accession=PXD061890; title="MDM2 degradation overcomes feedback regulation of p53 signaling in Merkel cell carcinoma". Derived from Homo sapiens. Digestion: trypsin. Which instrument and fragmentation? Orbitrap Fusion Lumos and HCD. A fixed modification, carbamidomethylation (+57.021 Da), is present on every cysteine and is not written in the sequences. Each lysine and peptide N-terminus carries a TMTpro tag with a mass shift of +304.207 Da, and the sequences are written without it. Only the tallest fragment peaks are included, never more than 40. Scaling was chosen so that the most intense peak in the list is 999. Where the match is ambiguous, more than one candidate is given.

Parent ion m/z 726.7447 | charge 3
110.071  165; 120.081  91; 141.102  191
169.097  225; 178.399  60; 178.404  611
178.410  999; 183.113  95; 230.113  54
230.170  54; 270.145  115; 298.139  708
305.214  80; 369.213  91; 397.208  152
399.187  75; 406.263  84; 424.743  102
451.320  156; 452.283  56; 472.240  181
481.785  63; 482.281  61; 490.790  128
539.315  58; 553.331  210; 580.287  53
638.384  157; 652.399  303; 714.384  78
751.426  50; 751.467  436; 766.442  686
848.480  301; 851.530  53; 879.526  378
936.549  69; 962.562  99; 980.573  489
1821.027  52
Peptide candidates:
  FSVLPPTFHPGDQK, probability 0.99
Formula: C90[13C]14H158N20[15N]4O26
Calculated monoisotopic mass: 2177.2130 Da
Precursor error: -0.3 ppm
Bonds covered: 7 of 13
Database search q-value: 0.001
Measured neutral mass: 2177.212 Da
Order taken from the database: P5-H9, G11-Q13
Ion assignments:
| m/z | ion |
|---|---|
| 110.071 | immonium H |
| 120.081 | immonium F |
| 305.214 | cleaved tag |
| 424.743 | y5++ |
| 451.320 | y1 |
| 452.283 | b1 |
| 539.315 | b2 |
| 580.287 | int. PPTFH |
| 638.384 | b3 |
| 714.384 | y10++ |
| 751.426 | y4 |
| 751.467 | b4 |
| 848.480 | y5 |